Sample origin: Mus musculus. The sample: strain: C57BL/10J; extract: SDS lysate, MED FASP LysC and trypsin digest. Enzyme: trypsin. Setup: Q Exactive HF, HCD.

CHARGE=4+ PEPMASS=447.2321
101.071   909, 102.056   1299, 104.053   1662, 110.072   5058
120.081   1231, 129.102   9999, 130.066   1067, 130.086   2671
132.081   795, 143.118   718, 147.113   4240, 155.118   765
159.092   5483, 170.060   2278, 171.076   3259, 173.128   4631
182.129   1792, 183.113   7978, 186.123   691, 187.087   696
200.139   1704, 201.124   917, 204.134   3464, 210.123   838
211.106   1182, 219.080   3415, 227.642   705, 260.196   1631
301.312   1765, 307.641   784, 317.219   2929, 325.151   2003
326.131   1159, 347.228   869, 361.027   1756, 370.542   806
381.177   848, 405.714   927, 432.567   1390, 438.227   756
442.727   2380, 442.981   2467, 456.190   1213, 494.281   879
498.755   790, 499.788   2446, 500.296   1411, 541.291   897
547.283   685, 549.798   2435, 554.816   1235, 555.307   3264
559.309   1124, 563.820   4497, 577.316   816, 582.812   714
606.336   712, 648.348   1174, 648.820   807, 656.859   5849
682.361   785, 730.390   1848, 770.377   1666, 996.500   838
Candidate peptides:
* QVDMWQTRVSTHLGK	99%
Mods: none
Chemical formula: C77H124N24O23S
Precursor error: +0.1 ppm
Intensity explained: 54%
From protein: Transmembrane protein 65 (Tmem65, Q4VAE3)
Residues: 189-203
Stretches of unproven order: Q1-M4, T7-T11
Peak identities:
101.071   909 (a1), 102.056   1299 (?), 104.053   1662 (M immonium), 110.072   5058 (H immonium)
120.081   1231 (?), 129.102   9999 (y1-H2O), 130.066   1067 (?), 130.086   2671 (y1-NH3)
132.081   795 (?), 143.118   718 (?), 147.113   4240 (y1), 155.118   765 (?)
159.092   5483 (W immonium), 170.060   2278 (?), 171.076   3259 (?), 173.128   4631 (?)
182.129   1792 (?), 183.113   7978 (?), 186.123   691 (y2-H2O), 187.087   696 (?)
200.139   1704 (a2), 201.124   917 (?), 204.134   3464 (y2), 210.123   838 (b2-H2O)
211.106   1182 (b2-NH3), 219.080   3415 (?), 227.642   705 (y4++), 260.196   1631 (?)
301.312   1765 (?), 307.641   784 (?), 317.219   2929 (y3), 325.151   2003 (b3-H2O)
326.131   1159 (b3-NH3), 347.228   869 (?), 361.027   1756 (?), 370.542   806 (?)
381.177   848 (?), 405.714   927 (?), 432.567   1390 (?), 438.227   756 (?)
442.727   2380 (p-H2O++++), 442.981   2467 (p-NH3++++), 456.190   1213 (b4-H2O), 494.281   879 (?)
498.755   790 (?), 499.788   2446 (y9++), 500.296   1411 (?), 541.291   897 (?)
547.283   685 (?), 549.798   2435 (?), 554.816   1235 (y10-H2O++), 555.307   3264 (y10-NH3++)
559.309   1124 (?), 563.820   4497 (y10++), 577.316   816 (?), 582.812   714 (?)
606.336   712 (?), 648.348   1174 (y11-NH3++), 648.820   807 (?), 656.859   5849 (y11++)
682.361   785 (?), 730.390   1848 (?), 770.377   1666 (?), 996.500   838 (?)